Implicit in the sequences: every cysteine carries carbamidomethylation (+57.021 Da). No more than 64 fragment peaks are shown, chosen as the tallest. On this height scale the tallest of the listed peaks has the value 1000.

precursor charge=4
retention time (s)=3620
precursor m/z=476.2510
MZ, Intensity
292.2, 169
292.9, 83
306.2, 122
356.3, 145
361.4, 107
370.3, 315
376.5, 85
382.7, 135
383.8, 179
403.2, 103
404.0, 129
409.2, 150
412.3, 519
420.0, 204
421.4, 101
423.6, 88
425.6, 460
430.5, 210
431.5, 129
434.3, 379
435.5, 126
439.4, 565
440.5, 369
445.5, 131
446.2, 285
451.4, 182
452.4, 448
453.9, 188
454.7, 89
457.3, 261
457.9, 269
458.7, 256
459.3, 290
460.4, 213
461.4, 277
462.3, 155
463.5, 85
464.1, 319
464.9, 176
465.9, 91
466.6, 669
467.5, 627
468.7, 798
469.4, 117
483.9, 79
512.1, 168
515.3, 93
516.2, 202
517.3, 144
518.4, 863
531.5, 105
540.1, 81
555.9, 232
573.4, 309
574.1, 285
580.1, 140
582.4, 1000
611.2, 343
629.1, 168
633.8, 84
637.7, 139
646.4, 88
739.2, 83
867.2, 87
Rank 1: VHCDVQQVLGHLTHPR(+6.02) [very strong, 99%]
Modified residues: a heavy SILAC label on R16 | Molecular formula: C75[13C]6H130N28O23S | Precursor error: -1.9 ppm | Backbone bonds with an ion: 7 of 15 | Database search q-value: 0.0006 | From protein: Tubulin--tyrosine ligase-like protein 12 (Ttll12, Q3UDE2) | Location: 302-317 | Measured neutral mass: 1900.975 Da | Residues the ladder does not order: V1-D4, G10-L12, T13-R16
Labelled peaks: b6^2 = 370.3 | y7^2 = 412.3 | b7^2 = 434.3 | y8^2 = 468.7 | b8^2 = 483.9 | b4 = 512.1 | y4 = 516.2 | y9^2 = 518.4 | y10^2 = 582.4 | b5 = 611.2 | y11^2 = 646.4 | b6 = 739.2

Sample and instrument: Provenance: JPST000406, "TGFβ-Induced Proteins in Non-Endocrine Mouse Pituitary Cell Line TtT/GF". The sample was sourced from Mus musculus. The sample: strain: TtT/GF; material: cultured cells; silac mix: vehicle (light) and TGFβ (heavy); fraction: fraction 16. The peptides come from proteins digested with trypsin. MS instrument: LTQ Orbitrap. Fragment tolerance: 0.5 m/z.